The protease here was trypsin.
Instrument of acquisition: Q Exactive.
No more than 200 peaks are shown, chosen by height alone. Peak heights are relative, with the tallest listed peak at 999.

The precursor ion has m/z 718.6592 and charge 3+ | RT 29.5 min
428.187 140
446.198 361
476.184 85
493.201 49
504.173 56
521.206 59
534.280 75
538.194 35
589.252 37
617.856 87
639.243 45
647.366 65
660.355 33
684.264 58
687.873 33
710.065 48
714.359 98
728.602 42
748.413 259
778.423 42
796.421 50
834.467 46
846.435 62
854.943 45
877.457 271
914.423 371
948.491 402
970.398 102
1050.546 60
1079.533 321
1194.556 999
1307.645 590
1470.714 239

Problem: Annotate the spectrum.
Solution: y4 at 534.28 | b5-NH3 at 538.19 | y5 at 647.37 | b6 at 684.26 | y6 at 748.41 | y7 at 877.46 | y16 2+ at 914.42 | y8 at 948.49 | y9 at 1079.53 | y10 at 1194.56 | y11 at 1307.65 | y12 at 1470.71

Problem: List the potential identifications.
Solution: YYGGNEYIDMAETLCQKR
Estimated confidence: 99%

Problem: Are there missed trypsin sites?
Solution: Missed after K17; count 1.

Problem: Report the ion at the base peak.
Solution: The identity of the m/z 1194.556 peak is y10: the last 10 residues (DMAETLCQKR), charge 1+.

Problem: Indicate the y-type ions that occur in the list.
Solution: y4, y5, y6, y7, y8, y9, y10, y11, y12 and y16.

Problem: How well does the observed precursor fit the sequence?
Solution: Error 0.0 ppm vs. calculated m/z 718.6592.